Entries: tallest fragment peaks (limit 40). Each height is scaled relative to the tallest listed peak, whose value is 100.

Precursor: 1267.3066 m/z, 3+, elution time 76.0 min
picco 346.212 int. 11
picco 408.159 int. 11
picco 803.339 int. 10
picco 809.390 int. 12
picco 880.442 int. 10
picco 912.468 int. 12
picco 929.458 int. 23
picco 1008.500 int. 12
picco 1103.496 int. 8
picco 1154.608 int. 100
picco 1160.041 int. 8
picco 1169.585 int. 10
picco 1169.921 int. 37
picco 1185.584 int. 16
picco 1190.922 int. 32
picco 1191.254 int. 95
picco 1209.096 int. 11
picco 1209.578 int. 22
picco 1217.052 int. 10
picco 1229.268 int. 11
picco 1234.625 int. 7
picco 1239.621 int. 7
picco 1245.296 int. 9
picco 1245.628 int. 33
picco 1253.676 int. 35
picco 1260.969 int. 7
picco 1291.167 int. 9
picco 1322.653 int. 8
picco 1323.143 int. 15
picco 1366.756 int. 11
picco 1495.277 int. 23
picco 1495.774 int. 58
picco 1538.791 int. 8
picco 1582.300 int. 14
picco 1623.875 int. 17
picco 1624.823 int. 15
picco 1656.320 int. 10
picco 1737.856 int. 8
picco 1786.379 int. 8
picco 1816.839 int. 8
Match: INPYM[Oxidation]SSPC[Carbamidomethyl]HIEM[Oxidation]ILTEKEQIVPKPEEEVAQK (0.60)
Precursor neutral mass: 3798.898 Da
What each peak is: [(1154.608, "y10"), (1253.676, "y11"), (929.458, "y8"), (1623.875, "y14"), (1366.756, "y12"), (346.212, "y3"), (408.159, "internal PYM[Oxidation]")]

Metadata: organism=Homo sapiens. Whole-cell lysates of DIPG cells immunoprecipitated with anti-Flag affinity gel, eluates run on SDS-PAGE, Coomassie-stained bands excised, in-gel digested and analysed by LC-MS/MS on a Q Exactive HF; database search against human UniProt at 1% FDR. Conditions of this sample: material: anti-Flag immunoprecipitate from whole-cell lysate; extract: Flag affinity pull-down, SDS-PAGE gel bands. Protein digestion was performed with trypsin. The fragmentation method was HCD, and the measurements were made on Q Exactive HF.